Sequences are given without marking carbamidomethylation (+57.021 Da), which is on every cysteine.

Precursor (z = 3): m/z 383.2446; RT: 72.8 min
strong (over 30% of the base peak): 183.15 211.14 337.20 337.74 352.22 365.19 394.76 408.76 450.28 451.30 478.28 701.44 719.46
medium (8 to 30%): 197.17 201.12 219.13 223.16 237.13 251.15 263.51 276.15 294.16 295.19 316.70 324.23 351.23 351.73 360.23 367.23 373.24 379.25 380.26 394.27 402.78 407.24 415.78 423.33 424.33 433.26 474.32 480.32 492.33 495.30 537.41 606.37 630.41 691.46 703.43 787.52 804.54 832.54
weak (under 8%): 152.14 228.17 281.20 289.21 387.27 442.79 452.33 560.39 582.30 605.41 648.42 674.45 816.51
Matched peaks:
y2-H2O 201.12
y2 219.13
internal GVH 294.16
internal LPL 324.23
a4 337.20
b7-H2O++ 351.23
b7++ 360.23
b4 365.19
internal HIK 379.25
internal GVHI 407.24
b8++ 408.76
a5 450.28
b5 478.28
internal HIKL 492.33
b6 606.37
a7 691.46
b7-H2O 701.44
b7 719.46
b8 816.51
Suggested sequence: AGVHIKLPLLS
Estimated confidence: very strong
Error: -0.4 ppm
Bonds covered: 6 of 10
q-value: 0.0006
From protein: Creatine kinase U-type, mitochondrial (CKMT1B, A0A9L0RPV2)
Residues: 350-360
Species: Equus caballus
Precursor neutral mass: 1146.712 Da
Cleavage: one end was not made by the enzyme

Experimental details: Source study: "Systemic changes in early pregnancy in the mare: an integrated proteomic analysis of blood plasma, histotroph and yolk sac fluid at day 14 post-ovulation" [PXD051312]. Organism(s): Equus caballus. Cleavage enzyme: trypsin. How were the ions fragmented? By HCD.